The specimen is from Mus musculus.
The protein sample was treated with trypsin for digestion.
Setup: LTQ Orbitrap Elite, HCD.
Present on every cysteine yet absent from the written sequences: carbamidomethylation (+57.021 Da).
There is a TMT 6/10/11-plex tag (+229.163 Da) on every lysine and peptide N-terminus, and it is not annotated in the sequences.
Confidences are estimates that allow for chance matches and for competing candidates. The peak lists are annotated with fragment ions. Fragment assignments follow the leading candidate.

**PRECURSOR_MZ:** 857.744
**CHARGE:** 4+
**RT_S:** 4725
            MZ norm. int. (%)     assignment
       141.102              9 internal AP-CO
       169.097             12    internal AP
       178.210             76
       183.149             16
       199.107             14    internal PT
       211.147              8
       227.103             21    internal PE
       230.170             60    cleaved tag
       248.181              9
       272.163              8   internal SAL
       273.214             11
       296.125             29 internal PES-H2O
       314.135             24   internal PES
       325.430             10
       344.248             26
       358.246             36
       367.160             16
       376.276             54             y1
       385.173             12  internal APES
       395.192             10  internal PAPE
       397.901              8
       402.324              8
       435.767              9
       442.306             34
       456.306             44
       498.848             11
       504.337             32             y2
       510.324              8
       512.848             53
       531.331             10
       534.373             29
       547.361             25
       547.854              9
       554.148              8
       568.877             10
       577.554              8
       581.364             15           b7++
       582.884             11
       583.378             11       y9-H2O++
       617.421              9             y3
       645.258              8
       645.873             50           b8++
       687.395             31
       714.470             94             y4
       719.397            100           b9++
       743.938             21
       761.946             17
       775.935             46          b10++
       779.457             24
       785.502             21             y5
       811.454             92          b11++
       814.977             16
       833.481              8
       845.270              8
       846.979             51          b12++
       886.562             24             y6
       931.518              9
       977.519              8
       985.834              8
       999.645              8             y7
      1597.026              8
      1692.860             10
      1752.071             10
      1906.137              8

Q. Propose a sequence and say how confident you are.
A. KGPTAFTEM[Oxidation]LAAPAPESALAITAPIQK 0.99